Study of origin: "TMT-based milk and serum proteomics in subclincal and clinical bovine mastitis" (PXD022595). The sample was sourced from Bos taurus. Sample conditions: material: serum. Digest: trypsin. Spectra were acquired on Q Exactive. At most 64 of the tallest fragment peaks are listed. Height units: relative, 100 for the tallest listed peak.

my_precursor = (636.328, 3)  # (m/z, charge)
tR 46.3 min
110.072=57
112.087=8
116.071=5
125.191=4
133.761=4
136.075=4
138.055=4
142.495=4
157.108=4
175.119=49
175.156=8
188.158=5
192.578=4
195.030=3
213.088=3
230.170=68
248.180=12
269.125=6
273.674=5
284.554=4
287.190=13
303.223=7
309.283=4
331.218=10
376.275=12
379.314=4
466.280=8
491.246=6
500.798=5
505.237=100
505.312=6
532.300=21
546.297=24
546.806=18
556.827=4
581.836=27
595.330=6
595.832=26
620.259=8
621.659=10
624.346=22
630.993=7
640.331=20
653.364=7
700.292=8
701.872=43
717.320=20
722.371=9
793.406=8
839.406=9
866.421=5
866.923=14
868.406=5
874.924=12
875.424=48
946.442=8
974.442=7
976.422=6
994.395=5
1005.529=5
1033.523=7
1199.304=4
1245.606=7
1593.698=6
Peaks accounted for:
- 175.119: y1 +R
- 505.237: y4 +SNE
- 620.259: y5 +N(+0.98)
- 717.320: y6 +P
- 976.422: y8 +C(+57.02)V
- 287.190: b1 +(+229.16)-G
- 466.280: b5^2
- 546.297: b6^2 +C(+57.02)
- 595.832: b7^2 +V
- 701.872: b9^2 +PN(+0.98)
- 866.923: b12^2 +SNE
- 157.108: y1-H2O
- 700.292: y6-NH3
- 793.406: b11-H2O^2
- 112.087: immonium R-NH3
- 230.170: whole tag
Best hit: (+229.16)-GTGK(+229.16)EC(+57.02)VPN(+0.98)SNER, 0.99
Molecular formula: C72[13C]8H133N21[15N]2O28S
Intensity explained: 47%
Bonds covered: 7 of 12
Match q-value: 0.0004